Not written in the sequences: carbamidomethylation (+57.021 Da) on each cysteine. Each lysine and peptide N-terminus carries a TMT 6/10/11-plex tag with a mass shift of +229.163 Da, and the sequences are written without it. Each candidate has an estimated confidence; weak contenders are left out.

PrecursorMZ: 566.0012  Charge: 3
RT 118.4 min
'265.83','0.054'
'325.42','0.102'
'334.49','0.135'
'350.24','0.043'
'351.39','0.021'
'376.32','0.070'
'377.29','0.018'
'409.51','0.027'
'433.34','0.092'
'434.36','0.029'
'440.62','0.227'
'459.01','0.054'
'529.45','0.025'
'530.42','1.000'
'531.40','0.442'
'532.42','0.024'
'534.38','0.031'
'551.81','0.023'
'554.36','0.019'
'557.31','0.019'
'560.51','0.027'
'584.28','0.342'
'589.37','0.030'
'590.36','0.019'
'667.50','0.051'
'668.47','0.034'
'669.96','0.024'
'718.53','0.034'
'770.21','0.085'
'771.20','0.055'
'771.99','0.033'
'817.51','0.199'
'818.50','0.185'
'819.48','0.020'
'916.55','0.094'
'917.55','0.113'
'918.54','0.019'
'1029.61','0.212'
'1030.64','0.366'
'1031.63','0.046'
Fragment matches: 376.32 [y1]; 433.34 [y2]; 530.42 [y3]; 265.83 [y3^2]; 667.50 [y4]; 334.49 [y4^2]; 440.62 [y6^2]; 589.37 [b3]; 817.51 [b5]; 409.51 [b5^2]; 916.55 [b6]; 459.01 [b6^2]; 1029.61 [b7]; 584.28 [b8^2]; 377.29 [y1 M+1]; 434.36 [y2 M+1]; 531.40 [y3 M+1]
Proposed sequence: Q[Deamidated]MVIDVLHPGK (75%)
Observed mass: 1694.982 Da

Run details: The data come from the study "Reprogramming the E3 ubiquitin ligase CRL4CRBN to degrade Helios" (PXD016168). The sample was taken from Homo sapiens. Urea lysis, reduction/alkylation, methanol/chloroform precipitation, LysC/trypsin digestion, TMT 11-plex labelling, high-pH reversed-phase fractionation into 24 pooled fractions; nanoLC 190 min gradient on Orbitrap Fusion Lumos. Experimental condition: run type: fraction series; strain: Jurkat; material: cells; health: T-cell acute lymphoblastic leukemia cell line; time: 4 hours; tmt channels: vehicle (DMSO) x3, ALV1 1 µM, ALV2 1 µM; fraction: 22. Cleaved with trypsin. Instrument = Orbitrap Fusion Lumos; fragmentation = CID. The fragment scans are low resolution (about ±0.5 m/z).